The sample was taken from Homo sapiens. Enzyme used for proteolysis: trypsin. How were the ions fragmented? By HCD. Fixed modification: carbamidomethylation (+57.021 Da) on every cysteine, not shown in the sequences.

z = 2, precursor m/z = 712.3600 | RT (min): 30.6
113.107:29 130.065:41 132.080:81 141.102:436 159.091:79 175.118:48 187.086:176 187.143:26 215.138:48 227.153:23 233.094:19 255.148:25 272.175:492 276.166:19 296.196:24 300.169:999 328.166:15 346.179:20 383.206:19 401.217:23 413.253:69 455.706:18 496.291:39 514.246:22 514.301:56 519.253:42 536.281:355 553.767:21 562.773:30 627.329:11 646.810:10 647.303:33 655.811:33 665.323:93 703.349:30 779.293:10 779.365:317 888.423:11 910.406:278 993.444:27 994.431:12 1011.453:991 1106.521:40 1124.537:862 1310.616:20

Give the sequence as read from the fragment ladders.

Precursor at m/z 712.3600 and 2+, hence neutral mass 1422.705 Da.

Take water plus a proton (19.018) as the start and read the y series from the C-terminus:
y1 175.118: +156.100 = R
y2 276.166: +101.048 = T
y4 536.281: +260.115 = a gap (could be L/I + M(+15.99), or P + Y, in either order)
y5 665.323: +129.042 = E
y6 779.365: +114.042 = N
y7 910.406: +131.041 = M
y8 1011.453: +101.047 = T
y9 1124.537: +113.084 = L/I
y10 1310.616: +186.079 = W
Subtract the last y ion from the whole peptide (MH+): 113.10 = L/I

The b series goes from the N-terminus, and its starting value is a proton (1.007):
b2 300.169: +299.162 = a gap (could be L/I + W, in either order)
b3 413.253: +113.084 = L/I
b4 514.301: +101.048 = T
b? 888.423: +374.122 = residues not identified by this step

Combined: LWLTMNE[260.115]TR. These steps give only the mass of each gap. Each L may be isoleucine.

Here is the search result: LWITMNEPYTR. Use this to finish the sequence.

260.115: PY, 260.116 by calculation
Whole peptide: calculated 1422.697 Da, measured 1422.705.

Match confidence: 99%
Assigned peaks: 175.118 is y1, 276.166 is y2, 536.281 is y4, 665.323 is y5, 779.365 is y6, 910.406 is y7, 455.706 is y7++, 1011.453 is y8, 1124.537 is y9, 562.773 is y9++, 1310.616 is y10, 655.811 is y10++, 300.169 is b2, 413.253 is b3, 514.301 is b4, 888.423 is b7, 519.253 is y4-NH3, 993.444 is y8-H2O, 994.431 is y8-NH3, 1106.521 is y9-H2O, 553.767 is y9-H2O++, 646.810 is y10-H2O++, 496.291 is b4-H2O, 627.329 is b5-H2O, 272.175 is a2, 703.349 is parent-H2O++, 187.143 is int. IT-CO, 215.138 is int. IT, 233.094 is int. TM, 328.166 is int. ITM-H2O, 346.179 is int. ITM, 383.206 is int. WIT-H2O, 401.217 is int. WIT, 159.091 is imm(W)